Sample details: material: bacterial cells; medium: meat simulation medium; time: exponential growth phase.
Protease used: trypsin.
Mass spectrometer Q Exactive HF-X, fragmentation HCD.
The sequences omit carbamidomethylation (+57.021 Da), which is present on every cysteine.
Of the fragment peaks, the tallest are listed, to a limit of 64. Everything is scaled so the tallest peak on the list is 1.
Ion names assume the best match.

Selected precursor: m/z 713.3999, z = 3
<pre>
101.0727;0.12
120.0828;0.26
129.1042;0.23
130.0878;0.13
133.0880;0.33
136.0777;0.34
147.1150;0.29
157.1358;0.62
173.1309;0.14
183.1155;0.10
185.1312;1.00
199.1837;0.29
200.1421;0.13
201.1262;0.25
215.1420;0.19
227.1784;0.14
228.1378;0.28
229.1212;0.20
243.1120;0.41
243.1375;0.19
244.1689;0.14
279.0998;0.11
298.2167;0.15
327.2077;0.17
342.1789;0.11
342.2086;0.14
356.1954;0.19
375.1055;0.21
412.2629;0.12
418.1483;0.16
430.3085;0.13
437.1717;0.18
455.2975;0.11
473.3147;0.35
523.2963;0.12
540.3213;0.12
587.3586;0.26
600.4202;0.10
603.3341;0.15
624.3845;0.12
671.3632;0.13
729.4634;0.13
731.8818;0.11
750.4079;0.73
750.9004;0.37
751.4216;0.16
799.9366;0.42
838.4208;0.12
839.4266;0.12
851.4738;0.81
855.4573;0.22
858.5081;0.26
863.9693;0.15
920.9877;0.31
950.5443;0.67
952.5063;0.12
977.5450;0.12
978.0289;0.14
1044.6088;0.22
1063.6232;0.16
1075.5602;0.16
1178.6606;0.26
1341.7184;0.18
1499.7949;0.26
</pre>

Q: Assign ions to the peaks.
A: y1 +K = 147.1150, y4 +PTK = 473.3147, y5 +N = 587.3586, y7 +TY = 851.4738, y8 +V = 950.5443, y9 +I = 1063.6232, y10 +D = 1178.6606, y11 +Y = 1341.7184, y11++ = 671.3632, y13 +SA = 1499.7949, y13++ = 750.4079, y14++ +V = 799.9366, y15++ +Q = 863.9693, y16++ +N = 920.9877, b2 +LA = 185.1312, b3 +L = 298.2167, b4 +N = 412.2629, b5 +Q = 540.3213, b10 = 1075.5602, y1-H2O = 129.1042, y1-NH3 = 130.0878, y15-NH3++ = 855.4573, b5-NH3 = 523.2963, a2 = 157.1358, internal VT-CO = 173.1309, internal VT-H2O = 183.1155, internal LN-CO = 200.1421, internal VT = 201.1262, internal LN = 228.1378, internal DI = 229.1212, internal NQ = 243.1120, internal YD = 279.0998, internal PTK = 327.2077, internal LNQ = 356.1954, internal SAYD = 437.1717, immonium Q = 101.0727, immonium Y = 136.0777

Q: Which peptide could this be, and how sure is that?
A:
1. LALNQVSAYDIVTYNPTKK [almost certain, 99%]

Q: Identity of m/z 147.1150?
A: You are looking at y1 at m/z 147.1150, which corresponds to the last residue (K), charge 1+.